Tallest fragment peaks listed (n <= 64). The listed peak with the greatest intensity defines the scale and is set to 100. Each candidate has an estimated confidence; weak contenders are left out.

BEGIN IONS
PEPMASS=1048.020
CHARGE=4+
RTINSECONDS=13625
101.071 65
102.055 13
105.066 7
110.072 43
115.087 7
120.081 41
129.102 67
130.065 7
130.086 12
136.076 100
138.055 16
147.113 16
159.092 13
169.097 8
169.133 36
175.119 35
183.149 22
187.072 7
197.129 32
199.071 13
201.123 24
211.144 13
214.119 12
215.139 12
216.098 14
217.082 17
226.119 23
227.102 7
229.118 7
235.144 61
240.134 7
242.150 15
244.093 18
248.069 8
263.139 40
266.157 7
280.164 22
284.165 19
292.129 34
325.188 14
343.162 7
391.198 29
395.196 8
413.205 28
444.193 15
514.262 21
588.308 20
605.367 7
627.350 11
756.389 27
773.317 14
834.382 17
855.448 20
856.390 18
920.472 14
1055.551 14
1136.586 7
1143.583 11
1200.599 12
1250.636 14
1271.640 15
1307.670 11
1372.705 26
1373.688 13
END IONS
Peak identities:
147.113  y1
514.262  y4
627.350  y5
756.389  y6
855.448  y7
1271.640  y11
1372.705  y12
1136.586  y20(2+)
1250.636  y22(2+)
1307.670  y23(2+)
263.139  b2
391.198  b3
834.382  b7
129.102  y1-18
130.086  y1-17
235.144  a2
325.188  internal-QPV
343.162  internal-ENV
413.205  internal-PLSD
444.193  internal-PVSC[Carbamidomethyl]
101.071  imm. Q
102.055  imm. E
110.072  imm. H
136.076  imm. Y
Rank 1: VYQPVSC[Carbamidomethyl]PLSDLSENVESVVN[Deamidated]EEKITESSLVEITEHK (45%); or VYQPVSC[Carbamidomethyl]PLSDLSENVESVVNEEKITESSLVEITEHK selected as M+1 (40%)
From protein: Protein SCAF11 (SCAF11, Q99590) | Residues: 560-596 | Protein's organism: Homo sapiens | Precursor neutral mass: 4188.051 Da

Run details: Taxon: Homo sapiens. Recorded for this sample: material: fibroblast cells; treatment: interleukin 1-beta; extract: nuclear protein fraction; method: data-dependent LC-MS/MS, Q Exactive, label-free. Proteins were subjected to digestion with trypsin. The data were collected using HCD fragmentation.